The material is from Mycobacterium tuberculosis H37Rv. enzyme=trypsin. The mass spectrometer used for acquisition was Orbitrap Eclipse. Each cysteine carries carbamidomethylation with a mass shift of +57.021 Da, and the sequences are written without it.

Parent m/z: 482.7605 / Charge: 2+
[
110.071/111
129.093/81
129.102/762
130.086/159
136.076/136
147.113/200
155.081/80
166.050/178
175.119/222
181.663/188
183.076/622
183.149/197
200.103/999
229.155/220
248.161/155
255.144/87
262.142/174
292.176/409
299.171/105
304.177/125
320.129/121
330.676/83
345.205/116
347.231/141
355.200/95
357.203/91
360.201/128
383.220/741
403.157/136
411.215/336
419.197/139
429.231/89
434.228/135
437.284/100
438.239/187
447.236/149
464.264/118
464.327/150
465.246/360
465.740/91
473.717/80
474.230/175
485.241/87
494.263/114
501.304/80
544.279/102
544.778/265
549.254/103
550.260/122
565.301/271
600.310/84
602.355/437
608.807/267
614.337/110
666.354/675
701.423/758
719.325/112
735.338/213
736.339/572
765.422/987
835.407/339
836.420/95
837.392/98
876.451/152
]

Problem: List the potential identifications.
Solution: AQVTAM[Oxidation]VTK
Confidence: firm

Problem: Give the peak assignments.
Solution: [(129.102, "y1-H2O+"), (130.086, "y1-NH3+"), (147.113, "y1+"), (183.076, "b2-NH3+"), (200.103, "b2+"), (248.161, "y2+"), (299.171, "b3+"), (320.129, "internal-TAM[Oxidation]"), (347.231, "y3+"), (383.220, "y7++"), (419.197, "internal-VTAM[Oxidation]"), (438.239, "y8-H2O++"), (447.236, "y8++"), (494.263, "y4+"), (501.304, "y5-CH4SO+"), (565.301, "y5+"), (602.355, "y6-CH4SO+"), (666.354, "y6+"), (701.423, "y7-CH4SO+"), (765.422, "y7+"), (876.451, "y8-NH3+")]